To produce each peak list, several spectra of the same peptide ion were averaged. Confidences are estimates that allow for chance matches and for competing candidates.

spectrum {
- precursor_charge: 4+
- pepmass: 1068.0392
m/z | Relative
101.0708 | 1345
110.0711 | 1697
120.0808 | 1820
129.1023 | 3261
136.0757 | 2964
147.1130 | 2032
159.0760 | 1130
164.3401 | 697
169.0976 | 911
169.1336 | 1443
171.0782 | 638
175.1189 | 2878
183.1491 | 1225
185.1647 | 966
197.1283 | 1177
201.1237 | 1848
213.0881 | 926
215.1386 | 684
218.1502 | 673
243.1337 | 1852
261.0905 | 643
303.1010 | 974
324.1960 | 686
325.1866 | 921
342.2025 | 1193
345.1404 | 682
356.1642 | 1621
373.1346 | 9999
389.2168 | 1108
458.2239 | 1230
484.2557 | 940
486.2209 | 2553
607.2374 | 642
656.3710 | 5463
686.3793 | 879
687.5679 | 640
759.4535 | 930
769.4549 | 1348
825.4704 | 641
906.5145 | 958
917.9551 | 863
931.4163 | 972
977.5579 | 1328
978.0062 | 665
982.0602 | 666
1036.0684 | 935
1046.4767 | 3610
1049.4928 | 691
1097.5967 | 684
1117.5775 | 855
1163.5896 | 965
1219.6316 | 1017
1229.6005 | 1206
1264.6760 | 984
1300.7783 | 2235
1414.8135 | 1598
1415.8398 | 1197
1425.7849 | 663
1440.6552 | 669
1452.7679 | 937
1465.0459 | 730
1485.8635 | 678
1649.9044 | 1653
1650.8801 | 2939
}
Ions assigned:
m/z 101.07: immonium Q
m/z 110.07: immonium H
m/z 120.08: immonium F
m/z 129.10: y1-H2O
m/z 136.08: immonium Y
m/z 147.11: y1
m/z 159.08: a2
m/z 373.13: int(DADA)
m/z 389.22: y3
m/z 458.22: a5
m/z 486.22: b5
m/z 656.37: y6
m/z 769.45: y7
m/z 825.47: y15++
m/z 906.51: y8
m/z 977.56: y9
m/z 1300.78: y12
m/z 1649.90: y15
What it could be:
1. GEN(deam)LAAGLN(deam)GESLFLFAGDQKDADAIYAN(deam)PLLAHLPAVQNK (high, 90%)
Modified residues: deamidation on N3, deamidation on N9 and deamidation on N29
Formula: C191H294N48O63
Calculated monoisotopic mass: 4268.1277 Da
Bond coverage: 9 of 40
Source protein: Ferric enterobactin-binding periplasmic protein FepB (fepB, P0AEL6)
Order taken from the database: G1-A5, A6-I26, Y27-N29, P30-L32, P36-V38, Q39-N40

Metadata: Biological source: Escherichia coli. Dissociation method: HCD.